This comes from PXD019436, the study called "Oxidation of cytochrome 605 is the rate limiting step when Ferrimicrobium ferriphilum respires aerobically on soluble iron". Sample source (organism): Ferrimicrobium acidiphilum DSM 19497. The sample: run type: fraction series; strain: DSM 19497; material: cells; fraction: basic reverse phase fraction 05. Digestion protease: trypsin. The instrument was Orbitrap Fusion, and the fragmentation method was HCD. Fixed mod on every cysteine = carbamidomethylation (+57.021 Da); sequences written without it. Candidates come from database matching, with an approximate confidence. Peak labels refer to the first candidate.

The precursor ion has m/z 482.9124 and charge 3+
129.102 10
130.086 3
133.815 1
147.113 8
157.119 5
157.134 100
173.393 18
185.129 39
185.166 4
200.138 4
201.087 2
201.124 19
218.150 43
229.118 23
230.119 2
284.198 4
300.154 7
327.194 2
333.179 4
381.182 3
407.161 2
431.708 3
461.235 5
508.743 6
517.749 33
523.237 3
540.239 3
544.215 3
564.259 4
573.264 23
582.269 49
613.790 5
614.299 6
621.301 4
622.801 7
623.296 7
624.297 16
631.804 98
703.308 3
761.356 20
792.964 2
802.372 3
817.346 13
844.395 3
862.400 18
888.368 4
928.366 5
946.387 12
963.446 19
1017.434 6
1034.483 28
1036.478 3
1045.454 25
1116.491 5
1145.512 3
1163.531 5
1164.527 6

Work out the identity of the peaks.
129.10 -> y1-H2O | 130.09 -> y1-NH3 | 147.11 -> y1 | 157.13 -> a2 | 185.13 -> b2 | 200.14 -> y2-H2O | 201.09 -> internal EA | 201.12 -> y2-NH3 | 218.15 -> y2 | 229.12 -> internal VE | 230.12 -> internal VE 13C | 284.20 -> b3 | 300.15 -> internal VEA | 333.18 -> y3 | 381.18 -> y6^2 | 431.71 -> y7^2 | 461.24 -> y4 | 508.74 -> y9-H2O^2 | 517.75 -> y9^2 | 544.22 -> internal HYQD | 573.26 -> y10-H2O^2 | 582.27 -> y10^2 | 622.80 -> y11-H2O^2 | 623.30 -> y11-NH3^2 | 624.30 -> y5 | 631.80 -> y11^2 | 761.36 -> y6 | 844.40 -> y7-H2O | 862.40 -> y7 | 963.45 -> y8 | 1034.48 -> y9 | 1145.51 -> y10-H2O | 1163.53 -> y10 | 1164.53 -> y10 13C

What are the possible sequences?
AIVEATTHYQDAK - almost certain, 99%